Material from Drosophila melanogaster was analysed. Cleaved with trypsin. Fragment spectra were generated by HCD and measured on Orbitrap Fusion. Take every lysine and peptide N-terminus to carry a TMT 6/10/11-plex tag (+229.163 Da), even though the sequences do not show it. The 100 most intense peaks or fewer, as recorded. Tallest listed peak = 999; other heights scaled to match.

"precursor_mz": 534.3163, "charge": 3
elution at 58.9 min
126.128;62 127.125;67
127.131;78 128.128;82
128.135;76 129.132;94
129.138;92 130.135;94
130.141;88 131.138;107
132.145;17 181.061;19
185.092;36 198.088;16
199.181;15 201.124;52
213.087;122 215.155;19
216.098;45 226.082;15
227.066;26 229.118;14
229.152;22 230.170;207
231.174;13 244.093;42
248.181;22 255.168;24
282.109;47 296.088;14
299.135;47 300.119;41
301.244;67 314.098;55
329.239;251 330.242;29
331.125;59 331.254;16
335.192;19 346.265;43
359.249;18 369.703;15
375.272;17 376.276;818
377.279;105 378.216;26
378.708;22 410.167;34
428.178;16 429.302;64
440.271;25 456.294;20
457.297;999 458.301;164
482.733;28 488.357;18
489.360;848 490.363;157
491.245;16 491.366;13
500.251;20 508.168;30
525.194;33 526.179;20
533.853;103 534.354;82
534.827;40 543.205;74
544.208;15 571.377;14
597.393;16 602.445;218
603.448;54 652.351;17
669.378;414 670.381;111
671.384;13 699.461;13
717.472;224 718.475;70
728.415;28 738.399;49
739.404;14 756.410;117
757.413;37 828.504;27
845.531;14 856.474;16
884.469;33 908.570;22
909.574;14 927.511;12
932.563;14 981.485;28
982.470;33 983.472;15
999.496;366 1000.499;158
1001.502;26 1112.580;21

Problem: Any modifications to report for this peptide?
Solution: No modifications to list.

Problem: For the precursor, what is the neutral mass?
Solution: It comes to 1599.927 Da, via (m/z − 1.00728) × 3.

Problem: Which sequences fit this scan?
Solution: VQPDSQDLLK
Conf.: 99%

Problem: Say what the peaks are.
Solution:
b2+: 457.297
y2+: 489.360
y1+: 376.276
b4+: 669.378
b7+: 999.496
b1+: 329.239
y4+: 717.472
y3+: 602.445
intact tag: 230.170
b2+ iso1: 458.301
b7+ iso1: 1000.499
y2+ iso1: 490.363
PD internal: 213.087
b5+: 756.410
b4+ iso1: 670.381
tag reporter: 131.138
y1+ iso1: 377.279
tag reporter: 130.135
tag reporter: 129.132
tag reporter: 129.138
tag reporter: 130.141
tag reporter: 128.128
tag reporter: 127.131
tag reporter: 128.135
PDSQD internal: 543.205
y4+ iso1: 718.475
tag reporter: 127.125
a1+: 301.244
a2+: 429.302
tag reporter: 126.128
DSQ internal: 331.125
y3+ iso1: 603.448
DL-CO internal: 201.124
b5-H2O+: 738.399
PDS-H2O internal: 282.109
SQ internal: 216.098
QD internal: 244.093
PDS internal: 300.119
b5+ iso1: 757.413
PD-CO internal: 185.092
b7-NH3+: 982.470
b6+: 884.469
b1+ iso1: 330.242
a5+: 728.415
b7-H2O+: 981.485
y5-NH3+: 828.504
b7+ iso2: 1001.502
b2-NH3+: 440.271
b8+: 1112.580
y1-NH3+: 359.249
b4-NH3+: 652.351
SQ-H2O internal: 198.088
a6+: 856.474
QPDS internal: 428.178
PDSQD internal iso1: 544.208
b7-NH3+ iso1: 983.472
DL internal: 229.118
y6+: 932.563
y5+: 845.531
b5-H2O+ iso1: 739.404
y2+ iso2: 491.366
b4+ iso2: 671.384
y4-H2O+: 699.461
intact tag iso1: 231.174

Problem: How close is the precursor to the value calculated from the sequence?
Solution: Error in ppm: +2.1 (calculated m/z 534.3152).

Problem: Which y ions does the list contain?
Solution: y1, y2, y3, y4, y5 and y6.